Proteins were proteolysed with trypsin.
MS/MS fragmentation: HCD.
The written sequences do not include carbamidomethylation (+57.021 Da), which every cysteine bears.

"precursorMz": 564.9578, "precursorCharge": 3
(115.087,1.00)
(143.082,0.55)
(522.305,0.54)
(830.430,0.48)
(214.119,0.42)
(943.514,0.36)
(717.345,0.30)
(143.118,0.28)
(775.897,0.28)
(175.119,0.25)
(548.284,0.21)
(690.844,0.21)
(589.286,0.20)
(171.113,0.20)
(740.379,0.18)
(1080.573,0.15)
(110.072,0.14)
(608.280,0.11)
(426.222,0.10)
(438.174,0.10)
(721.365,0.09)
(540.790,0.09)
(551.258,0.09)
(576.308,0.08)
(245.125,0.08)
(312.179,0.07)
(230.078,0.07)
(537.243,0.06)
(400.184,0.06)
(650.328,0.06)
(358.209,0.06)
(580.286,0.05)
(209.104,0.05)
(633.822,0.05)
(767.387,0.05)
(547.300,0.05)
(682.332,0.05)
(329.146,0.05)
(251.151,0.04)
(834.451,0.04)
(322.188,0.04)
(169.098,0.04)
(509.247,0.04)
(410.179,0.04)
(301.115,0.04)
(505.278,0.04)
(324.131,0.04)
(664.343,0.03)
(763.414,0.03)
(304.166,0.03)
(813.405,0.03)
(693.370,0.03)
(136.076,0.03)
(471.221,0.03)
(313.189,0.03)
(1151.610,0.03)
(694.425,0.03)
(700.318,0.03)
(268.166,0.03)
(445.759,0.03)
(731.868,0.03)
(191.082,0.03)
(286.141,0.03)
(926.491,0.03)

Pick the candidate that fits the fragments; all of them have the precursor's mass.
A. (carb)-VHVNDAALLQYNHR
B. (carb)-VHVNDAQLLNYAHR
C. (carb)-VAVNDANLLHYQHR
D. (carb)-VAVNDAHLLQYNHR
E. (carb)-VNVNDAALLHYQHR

Option D. Totals of matched b and y ions: 10 for A, 5 for B, 13 for C, 18 for D and 4 for E.

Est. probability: 0.99
Interpreted peaks:
| m/z | ion |
|---|---|
| 175.12 | y1 |
| 312.18 | y2 |
| 426.22 | y3 |
| 589.29 | y4 |
| 717.35 | y5 |
| 830.43 | y6 |
| 943.51 | y7 |
| 1080.57 | y8 |
| 540.79 | y8++ |
| 1151.61 | y9 |
| 576.31 | y9++ |
| 633.82 | y10++ |
| 690.84 | y11++ |
| 740.38 | y12++ |
| 775.90 | y13++ |
| 143.08 | b1 |
| 214.12 | b2 |
| 313.19 | b3 |
| 700.32 | y5-NH3 |
| 813.41 | y6-NH3 |
| 926.49 | y7-NH3 |
| 731.87 | y12-NH3++ |
| 767.39 | y13-NH3++ |
| 115.09 | a1 |
| 143.12 | int AV-CO |
| 171.11 | int AV |
| 209.10 | int AH |
| 230.08 | int ND |
| 251.15 | int HL |
| 301.12 | int NDA |
| 322.19 | int AHL |
| 324.13 | int DAH |
| 329.15 | int VND |
| 400.18 | int AVND |
| 438.17 | int NDAH |
| 110.07 | immonium H |
| 136.08 | immonium Y |